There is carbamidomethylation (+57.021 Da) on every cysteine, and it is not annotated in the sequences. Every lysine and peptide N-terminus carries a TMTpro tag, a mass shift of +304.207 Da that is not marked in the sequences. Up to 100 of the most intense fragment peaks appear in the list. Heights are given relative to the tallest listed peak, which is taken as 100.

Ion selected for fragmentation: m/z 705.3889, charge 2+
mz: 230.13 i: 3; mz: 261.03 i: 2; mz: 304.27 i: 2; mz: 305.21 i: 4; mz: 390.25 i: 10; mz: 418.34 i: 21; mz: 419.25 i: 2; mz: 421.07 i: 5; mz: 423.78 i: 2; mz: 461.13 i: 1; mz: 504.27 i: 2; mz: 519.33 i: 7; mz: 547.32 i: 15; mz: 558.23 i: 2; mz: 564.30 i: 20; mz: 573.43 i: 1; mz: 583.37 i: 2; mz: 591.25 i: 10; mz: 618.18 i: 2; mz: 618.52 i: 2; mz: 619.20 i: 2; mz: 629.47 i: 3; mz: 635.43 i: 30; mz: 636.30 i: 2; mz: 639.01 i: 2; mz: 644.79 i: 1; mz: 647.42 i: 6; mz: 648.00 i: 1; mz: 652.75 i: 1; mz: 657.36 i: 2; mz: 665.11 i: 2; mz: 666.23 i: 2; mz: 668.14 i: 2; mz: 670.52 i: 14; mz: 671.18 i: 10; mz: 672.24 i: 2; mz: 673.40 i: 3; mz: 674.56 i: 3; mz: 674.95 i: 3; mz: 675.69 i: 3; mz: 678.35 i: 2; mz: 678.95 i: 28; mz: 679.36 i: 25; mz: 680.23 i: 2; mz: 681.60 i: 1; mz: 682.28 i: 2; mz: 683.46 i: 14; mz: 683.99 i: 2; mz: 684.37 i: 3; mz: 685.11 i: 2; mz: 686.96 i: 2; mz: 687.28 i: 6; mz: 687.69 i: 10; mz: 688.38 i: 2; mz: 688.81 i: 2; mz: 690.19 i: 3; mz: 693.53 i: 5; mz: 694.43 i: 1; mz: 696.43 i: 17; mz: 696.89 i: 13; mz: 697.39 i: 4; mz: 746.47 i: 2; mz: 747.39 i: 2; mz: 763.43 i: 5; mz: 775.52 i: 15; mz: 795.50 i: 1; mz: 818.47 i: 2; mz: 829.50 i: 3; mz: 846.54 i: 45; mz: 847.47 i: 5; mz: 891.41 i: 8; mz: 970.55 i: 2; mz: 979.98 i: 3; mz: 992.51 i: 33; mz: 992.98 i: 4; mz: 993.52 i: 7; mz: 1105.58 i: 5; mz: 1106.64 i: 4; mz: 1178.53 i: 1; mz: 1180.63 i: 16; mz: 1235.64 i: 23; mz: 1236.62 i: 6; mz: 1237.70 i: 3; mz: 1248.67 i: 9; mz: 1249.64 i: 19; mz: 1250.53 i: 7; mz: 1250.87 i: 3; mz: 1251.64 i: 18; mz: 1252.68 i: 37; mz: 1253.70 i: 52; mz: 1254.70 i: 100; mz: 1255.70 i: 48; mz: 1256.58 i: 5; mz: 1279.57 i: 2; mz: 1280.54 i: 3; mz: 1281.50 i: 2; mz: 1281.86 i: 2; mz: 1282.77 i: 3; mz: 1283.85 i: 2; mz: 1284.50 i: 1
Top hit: LTQQAPYER - confident
PTMs: only the fixed ones; Formula: C56[13C]7H101N15[15N]2O19; Theoretical neutral mass: 1408.7635 Da; Precursor error: -0.2 ppm; Matched intensity: 32%; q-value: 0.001; Stretches of unproven order: P6-Y7
Assignments:
b5 846.54
y8 992.51
y5 635.43
b8 1235.64
b1 418.34
y4 564.30
p-H2O(2+) 696.43
y4-NH3 547.32
b4 775.52
a1 390.25
y7 891.41
b2 519.33
b3 647.42
b8 13C 1236.62
y6 763.43
b5 13C 847.47
b7 1106.64
b5-NH3 829.50
b3-H2O 629.47
b1 13C 419.25
y5 13C 636.30

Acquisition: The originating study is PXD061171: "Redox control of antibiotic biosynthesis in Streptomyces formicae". Species sampled: Streptomyces formicae. Recorded for this sample: material: whole-cell biomass; medium: SFM agar; time: 5 days growth. The protease here was trypsin. MS2 spectra: CID, acquired on Orbitrap Eclipse. Low-resolution MS/MS; allow 0.5 m/z on fragment masses.